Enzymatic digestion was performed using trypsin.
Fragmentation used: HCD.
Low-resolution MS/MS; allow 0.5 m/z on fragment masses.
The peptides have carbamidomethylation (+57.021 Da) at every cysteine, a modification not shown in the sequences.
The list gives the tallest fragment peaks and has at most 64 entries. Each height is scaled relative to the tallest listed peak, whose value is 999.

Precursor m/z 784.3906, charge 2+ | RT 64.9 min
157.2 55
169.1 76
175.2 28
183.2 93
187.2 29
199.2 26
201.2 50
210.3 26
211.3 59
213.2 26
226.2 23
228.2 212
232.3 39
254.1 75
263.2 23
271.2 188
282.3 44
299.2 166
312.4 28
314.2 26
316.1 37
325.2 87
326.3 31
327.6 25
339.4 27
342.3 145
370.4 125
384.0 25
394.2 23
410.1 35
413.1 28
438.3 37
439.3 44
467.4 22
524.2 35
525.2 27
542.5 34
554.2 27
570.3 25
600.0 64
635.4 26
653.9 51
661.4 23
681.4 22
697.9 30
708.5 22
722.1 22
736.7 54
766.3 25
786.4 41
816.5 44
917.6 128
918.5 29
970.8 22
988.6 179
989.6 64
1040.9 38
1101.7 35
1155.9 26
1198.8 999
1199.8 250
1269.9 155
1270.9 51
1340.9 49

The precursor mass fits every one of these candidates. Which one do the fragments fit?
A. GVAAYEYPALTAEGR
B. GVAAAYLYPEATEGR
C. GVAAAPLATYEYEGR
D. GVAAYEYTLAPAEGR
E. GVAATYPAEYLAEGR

Selected: C, GVAAAPLATYEYEGR.

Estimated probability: 0.99
Annotation:
175.2	y1
210.3	b3-H2O
228.2	b3
232.3	y2
271.2	a4
299.2	b4
342.3	a5
370.4	b5
439.3	a6
467.4	b6
600.0	y10^2
816.5	y6
917.6	y7
918.5	y7+i
988.6	y8
989.6	y8+i
1101.7	y9
1198.8	y10
1199.8	y10+i
1269.9	y11
1270.9	y11+i
1340.9	y12